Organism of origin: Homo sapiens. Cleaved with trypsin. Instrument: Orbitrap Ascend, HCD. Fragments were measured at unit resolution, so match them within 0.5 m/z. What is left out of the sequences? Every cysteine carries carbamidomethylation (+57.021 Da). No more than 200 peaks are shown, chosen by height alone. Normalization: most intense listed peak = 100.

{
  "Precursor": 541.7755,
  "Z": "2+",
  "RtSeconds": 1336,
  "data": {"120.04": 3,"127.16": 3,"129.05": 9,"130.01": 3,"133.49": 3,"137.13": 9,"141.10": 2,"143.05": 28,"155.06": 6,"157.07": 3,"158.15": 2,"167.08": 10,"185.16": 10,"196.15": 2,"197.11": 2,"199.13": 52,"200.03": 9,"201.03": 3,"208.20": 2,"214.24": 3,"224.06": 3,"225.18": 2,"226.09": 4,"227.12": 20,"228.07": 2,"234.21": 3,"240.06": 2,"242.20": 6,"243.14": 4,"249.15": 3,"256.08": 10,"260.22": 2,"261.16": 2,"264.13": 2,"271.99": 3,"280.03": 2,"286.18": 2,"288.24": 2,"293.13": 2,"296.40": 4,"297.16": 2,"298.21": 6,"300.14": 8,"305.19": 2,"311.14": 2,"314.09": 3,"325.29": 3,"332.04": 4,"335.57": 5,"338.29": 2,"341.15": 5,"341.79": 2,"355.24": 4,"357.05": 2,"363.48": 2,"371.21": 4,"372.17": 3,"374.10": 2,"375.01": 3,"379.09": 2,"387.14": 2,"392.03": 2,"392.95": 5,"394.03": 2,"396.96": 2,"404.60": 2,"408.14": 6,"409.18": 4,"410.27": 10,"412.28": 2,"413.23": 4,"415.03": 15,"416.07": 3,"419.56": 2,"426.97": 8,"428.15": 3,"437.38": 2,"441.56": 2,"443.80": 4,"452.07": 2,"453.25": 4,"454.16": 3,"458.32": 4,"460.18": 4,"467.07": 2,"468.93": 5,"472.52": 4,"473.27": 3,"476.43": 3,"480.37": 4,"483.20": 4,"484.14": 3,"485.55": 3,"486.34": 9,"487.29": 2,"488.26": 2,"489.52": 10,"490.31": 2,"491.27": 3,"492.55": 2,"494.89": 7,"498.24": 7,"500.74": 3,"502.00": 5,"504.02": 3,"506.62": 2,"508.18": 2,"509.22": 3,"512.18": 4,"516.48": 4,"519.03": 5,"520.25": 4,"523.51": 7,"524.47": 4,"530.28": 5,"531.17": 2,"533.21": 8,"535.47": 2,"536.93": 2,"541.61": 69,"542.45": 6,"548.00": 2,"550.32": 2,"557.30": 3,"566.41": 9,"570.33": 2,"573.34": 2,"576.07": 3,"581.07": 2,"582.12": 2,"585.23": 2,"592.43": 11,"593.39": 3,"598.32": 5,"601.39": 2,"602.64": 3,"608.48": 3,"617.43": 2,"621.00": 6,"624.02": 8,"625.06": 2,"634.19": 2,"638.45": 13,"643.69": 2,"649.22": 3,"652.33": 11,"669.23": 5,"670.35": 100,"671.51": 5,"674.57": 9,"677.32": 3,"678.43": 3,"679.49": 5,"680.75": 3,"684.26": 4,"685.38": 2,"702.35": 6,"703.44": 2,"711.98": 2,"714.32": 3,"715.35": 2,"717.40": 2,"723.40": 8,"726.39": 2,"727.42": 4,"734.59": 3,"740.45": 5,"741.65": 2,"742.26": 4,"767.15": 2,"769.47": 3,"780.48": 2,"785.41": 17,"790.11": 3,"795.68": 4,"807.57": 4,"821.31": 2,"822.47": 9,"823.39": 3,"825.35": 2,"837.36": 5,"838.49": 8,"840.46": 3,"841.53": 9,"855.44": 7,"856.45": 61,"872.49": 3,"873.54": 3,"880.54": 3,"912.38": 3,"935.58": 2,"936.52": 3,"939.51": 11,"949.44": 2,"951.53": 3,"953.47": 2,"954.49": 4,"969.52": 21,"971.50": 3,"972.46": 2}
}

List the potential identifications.
ILADPSDDTK(+8.01)
Chance of being right: 0.99

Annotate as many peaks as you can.
y6	670.35
y8	856.45
a2	199.13
y9	969.52
b2	227.12
y7	785.41
y6-H2O	652.33
y2	256.08
y1-H2O	137.13
y4	486.34
y6 isotope	671.51
y3	371.21
y9-H2O	951.53
y4 isotope	487.29
y5	573.34

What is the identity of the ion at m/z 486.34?
Ion: y4. m/z: 486.34. Corresponds to the last 4 residues (DDTK), charge 1+.

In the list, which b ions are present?
b2.

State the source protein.
Epiplakin (EPPK1, P58107), residues 1717 to 1726.

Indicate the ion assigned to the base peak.
Ion y6 is the peak at m/z 670.35: the last 6 residues (PSDDTK), charge 1+.